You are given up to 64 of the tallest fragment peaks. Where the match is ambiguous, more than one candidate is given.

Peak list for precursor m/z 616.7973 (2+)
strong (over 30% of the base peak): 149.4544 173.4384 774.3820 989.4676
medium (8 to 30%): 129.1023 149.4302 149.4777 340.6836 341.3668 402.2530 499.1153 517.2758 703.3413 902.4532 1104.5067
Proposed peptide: KDSQAADDQVR, confident
Formula: C48H81N17O21; Mass error: +0.6 ppm; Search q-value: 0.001; From protein: Major outer membrane protein (HMPREF0397_1003, D5RCR8); Position in protein: 122-132; Cleavage: one end was not made by the enzyme
Fragment ions:
402.2530 → y3
517.2758 → y4
703.3413 → y6
774.3820 → y7
902.4532 → y8
989.4676 → y9
1104.5067 → y10

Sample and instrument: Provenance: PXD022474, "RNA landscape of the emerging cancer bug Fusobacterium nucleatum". organism=Fusobacterium nucleatum subsp. nucleatum ATCC 23726. The sample: strain: ATCC 23726. Digested with trypsin. Instrument used: Orbitrap Fusion. Fragmentation used: HCD.